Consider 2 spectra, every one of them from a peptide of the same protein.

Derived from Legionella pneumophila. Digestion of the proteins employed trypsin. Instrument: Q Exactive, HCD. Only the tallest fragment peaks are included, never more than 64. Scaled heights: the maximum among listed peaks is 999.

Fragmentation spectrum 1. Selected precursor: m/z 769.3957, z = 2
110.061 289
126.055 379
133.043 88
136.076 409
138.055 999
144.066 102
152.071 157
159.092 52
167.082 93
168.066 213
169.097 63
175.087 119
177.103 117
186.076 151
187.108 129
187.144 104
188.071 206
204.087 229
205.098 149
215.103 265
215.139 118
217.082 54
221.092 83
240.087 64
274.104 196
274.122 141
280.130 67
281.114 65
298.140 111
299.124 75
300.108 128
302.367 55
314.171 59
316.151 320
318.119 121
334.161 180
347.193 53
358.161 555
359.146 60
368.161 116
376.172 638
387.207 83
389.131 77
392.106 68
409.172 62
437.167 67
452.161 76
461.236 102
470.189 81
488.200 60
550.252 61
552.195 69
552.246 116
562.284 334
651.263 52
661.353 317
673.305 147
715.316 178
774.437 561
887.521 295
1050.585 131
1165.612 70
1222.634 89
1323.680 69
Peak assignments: 347.193 (y3 +AEK); 461.236 (y4 +N); 562.284 (y5 +T); 661.353 (y6 +V); 774.437 (y7 +I); 887.521 (y8 +I); 1050.585 (y9 +Y); 1165.612 (y10 +D); 1222.634 (y11 +G); 1323.680 (y12 +T); 215.103 (b2 +VD); 316.151 (b3 +T); 488.200 (b5 +GD); 651.263 (b6 +Y); 298.140 (b3-H2O); 470.189 (b5-H2O); 187.108 (a2); 274.104 (internal DTG); 389.131 (internal DTGD); 437.167 (internal TGDY); 136.076 (imm(Y))
First choice: VDTGDYIIVTNAEK
Confidence: 0.99

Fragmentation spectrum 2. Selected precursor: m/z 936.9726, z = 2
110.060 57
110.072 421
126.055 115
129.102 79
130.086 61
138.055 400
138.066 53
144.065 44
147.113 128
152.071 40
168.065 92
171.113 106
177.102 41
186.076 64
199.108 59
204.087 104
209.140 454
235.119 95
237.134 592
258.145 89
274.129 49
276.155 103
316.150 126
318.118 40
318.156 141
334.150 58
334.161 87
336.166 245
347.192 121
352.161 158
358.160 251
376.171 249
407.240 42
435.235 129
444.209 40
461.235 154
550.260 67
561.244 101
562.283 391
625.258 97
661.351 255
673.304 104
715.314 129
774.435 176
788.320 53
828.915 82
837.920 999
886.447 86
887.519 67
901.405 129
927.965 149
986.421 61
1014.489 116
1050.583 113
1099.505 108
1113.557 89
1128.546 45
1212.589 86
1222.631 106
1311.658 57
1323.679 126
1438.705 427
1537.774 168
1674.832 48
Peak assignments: 147.113 (y1 +K); 276.155 (y2 +E); 347.192 (y3 +A); 461.235 (y4 +N); 562.283 (y5 +T); 661.351 (y6 +V); 774.435 (y7 +I); 887.519 (y8 +I); 1050.583 (y9 +Y); 1222.631 (y11 +GD); 1323.679 (y12 +T); 1438.705 (y13 +D); 1537.774 (y14 +V); 1674.832 (y15 +H); 837.920 (y15++); 886.447 (y16++ +P); 199.108 (b2 +TP); 336.166 (b3 +H); 435.235 (b4 +V); 550.260 (b5 +D); 986.421 (b9); 1099.505 (b10 +I); 1212.589 (b11 +I); 1311.658 (b12 +V); 129.102 (y1-H2O); 130.086 (y1-NH3); 258.145 (y2-H2O); 444.209 (y4-NH3); 828.915 (y15-H2O++); 318.156 (b3-H2O); 171.113 (a2); 407.240 (a4); 927.965 (parent-H2O++); 209.140 (internal HV-CO); 235.119 (internal PH); 237.134 (internal HV); 316.150 (internal VDT); 352.161 (internal HVD); 110.072 (imm(H))
First choice: TPHVDTGDYIIVTNAEK
Confidence: 0.99

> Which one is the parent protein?
Large ribosomal subunit protein uL13 (rplM, Q5ZS12).

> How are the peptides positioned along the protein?
TPHVDTGDYIIVTNAEK (45-61), VDTGDYIIVTNAEK (48-61).

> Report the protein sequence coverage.
Residue count: 17 covered of 144 total (12%).